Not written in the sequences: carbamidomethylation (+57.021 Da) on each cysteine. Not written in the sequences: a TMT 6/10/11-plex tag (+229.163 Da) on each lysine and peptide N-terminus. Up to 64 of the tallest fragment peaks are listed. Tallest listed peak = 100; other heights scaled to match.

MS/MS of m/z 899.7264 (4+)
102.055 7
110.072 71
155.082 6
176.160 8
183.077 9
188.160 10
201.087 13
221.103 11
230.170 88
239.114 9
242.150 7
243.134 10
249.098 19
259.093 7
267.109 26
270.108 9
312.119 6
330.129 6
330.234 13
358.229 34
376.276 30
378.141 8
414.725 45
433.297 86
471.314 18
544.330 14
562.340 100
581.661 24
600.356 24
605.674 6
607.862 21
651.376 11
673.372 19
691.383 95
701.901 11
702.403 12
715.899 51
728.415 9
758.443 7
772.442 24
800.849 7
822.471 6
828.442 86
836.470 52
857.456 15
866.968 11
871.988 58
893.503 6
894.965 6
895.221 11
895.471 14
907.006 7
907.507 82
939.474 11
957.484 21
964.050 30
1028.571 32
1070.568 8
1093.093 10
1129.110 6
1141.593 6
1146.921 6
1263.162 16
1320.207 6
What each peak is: no ion series assigned
Likeliest peptide: unassigned
Precursor neutral mass: 3594.876 Da

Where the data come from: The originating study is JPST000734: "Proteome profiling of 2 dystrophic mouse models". The sample was taken from Mus musculus. Experimental condition: strain: C57BL/6 background; material: tibialis anterior muscle; health: mixed: healthy and Duchenne muscular dystrophy models; time: 16 weeks of age; multiplexed genotypes: wild type, mdx, mdx52 (3 mice each); fraction: IEF fraction 35. Cleavage enzyme: trypsin. Spectra from Q Exactive, fragmentation method HCD.